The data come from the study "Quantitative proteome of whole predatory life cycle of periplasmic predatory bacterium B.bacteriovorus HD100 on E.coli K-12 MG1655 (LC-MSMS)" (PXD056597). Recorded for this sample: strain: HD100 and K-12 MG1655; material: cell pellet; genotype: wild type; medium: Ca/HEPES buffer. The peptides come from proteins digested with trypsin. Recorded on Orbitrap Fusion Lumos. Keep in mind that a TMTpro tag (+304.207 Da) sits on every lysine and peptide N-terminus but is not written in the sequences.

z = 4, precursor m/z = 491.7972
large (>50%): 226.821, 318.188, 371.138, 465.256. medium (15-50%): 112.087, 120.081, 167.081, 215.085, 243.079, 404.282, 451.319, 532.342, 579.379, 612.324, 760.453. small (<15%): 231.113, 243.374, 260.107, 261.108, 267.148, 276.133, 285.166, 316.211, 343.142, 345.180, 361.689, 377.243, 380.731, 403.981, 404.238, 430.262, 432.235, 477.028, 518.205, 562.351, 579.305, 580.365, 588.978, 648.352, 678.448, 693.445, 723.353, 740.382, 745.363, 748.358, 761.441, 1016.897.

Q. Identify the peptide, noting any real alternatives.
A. {"VQVEVLADQVQK": "99%"}

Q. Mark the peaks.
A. 404.28: b1, 451.32: y1, 532.34: b2, 562.35: y2-NH3, 579.38: y2, 678.45: y3, 760.45: b4

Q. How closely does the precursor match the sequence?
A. The computed m/z is 491.7973; the error is therefore -0.1 ppm.

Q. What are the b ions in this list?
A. b1, b2 and b4.

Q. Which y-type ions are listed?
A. y1, y2 and y3.